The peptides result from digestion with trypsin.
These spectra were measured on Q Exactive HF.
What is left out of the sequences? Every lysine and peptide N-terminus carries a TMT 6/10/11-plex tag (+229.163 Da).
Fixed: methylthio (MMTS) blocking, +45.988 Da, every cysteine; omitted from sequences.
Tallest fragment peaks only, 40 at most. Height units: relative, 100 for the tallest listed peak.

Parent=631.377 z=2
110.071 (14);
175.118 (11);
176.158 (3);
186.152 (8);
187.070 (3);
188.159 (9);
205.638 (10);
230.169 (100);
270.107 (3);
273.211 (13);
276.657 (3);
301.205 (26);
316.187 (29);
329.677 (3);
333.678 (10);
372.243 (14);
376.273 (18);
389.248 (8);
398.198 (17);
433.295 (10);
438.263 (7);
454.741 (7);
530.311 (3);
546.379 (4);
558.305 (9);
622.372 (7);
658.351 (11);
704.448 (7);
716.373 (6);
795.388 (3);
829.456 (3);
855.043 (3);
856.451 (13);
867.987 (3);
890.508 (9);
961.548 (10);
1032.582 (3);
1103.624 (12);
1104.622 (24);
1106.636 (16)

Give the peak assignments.
376.273 (y1 +K), 433.295 (y2 +G), 546.379 (y3 +L), 704.448 (y5 +GT), 890.508 (y7 +GE), 961.548 (y8 +A), 301.205 (b1 +A), 372.243 (b2 +A), 558.305 (b4 +GE), 716.373 (b6 +GT), 829.456 (b7 +L), 273.211 (a1), 530.311 (a4), 622.372 (parent-H2O(2+)), 230.169 (cleaved tag)

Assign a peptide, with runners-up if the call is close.
AAGEGTLGK [99%]

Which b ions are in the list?
b1, b2, b4, b6 and b7.

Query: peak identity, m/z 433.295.
Peak m/z 433.295 -> y2: the last 2 residues (GK), charge 1+.

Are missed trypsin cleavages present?
None.

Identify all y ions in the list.
y1, y2, y3, y5, y7 and y8.